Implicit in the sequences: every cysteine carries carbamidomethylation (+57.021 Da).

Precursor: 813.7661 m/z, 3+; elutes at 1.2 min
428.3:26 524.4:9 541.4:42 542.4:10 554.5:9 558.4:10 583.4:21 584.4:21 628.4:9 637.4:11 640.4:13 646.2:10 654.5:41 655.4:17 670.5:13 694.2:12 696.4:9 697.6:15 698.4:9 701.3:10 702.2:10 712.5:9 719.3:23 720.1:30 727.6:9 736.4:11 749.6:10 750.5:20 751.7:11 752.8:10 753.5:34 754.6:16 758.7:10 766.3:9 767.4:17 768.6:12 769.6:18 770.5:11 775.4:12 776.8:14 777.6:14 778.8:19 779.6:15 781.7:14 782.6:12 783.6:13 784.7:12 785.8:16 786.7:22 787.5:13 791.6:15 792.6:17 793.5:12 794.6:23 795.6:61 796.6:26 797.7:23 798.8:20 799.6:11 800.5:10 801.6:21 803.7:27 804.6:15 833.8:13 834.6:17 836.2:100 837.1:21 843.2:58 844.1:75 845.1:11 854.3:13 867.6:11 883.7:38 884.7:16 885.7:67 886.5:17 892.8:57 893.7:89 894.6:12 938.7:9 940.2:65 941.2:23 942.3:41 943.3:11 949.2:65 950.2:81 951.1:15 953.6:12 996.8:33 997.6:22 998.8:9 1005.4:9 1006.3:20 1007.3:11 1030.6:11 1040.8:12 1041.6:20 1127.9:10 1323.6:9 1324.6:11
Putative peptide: unassigned
Measured neutral mass: 2438.276 Da

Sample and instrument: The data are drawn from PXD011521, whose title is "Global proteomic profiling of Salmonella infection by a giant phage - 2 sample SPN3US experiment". enzyme=trypsin. Spectra were acquired on LTQ Orbitrap Velos. Low-resolution MS/MS; allow 0.5 m/z on fragment masses.